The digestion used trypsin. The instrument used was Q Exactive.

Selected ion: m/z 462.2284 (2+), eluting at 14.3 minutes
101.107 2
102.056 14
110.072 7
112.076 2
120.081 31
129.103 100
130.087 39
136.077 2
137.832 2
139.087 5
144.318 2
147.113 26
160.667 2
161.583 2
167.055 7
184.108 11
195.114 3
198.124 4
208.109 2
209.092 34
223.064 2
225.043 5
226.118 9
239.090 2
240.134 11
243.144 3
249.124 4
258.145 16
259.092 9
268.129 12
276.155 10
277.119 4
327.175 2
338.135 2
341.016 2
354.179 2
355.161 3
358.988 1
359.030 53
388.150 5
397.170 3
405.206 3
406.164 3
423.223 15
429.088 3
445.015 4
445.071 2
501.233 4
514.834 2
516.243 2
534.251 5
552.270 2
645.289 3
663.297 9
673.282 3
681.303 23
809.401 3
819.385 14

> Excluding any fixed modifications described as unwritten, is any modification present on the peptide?
The answer is no.

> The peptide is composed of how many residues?
Length: 7 residues.

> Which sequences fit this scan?
NKEEFEK (0.99)

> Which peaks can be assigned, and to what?
129.103	y1-18
130.087	y1-17
120.081	imm F
147.113	y1
681.303	y5
258.145	y2-18
423.223	y3
102.056	imm E
268.129	y4-17(2+)
276.155	y2
226.118	b2-17
663.297	y5-18
388.150	internal EEF-18
534.251	y4-18
501.233	b4
405.206	y6(2+)
809.401	y6
243.144	b2
406.164	internal EEF
355.161	b3-17
354.179	b3-18
552.270	y4
101.107	imm K

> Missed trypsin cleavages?
Count: 1. Location: after K2.

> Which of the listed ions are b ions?
b2 and b4.

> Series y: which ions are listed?
y1, y2, y3, y4, y5 and y6.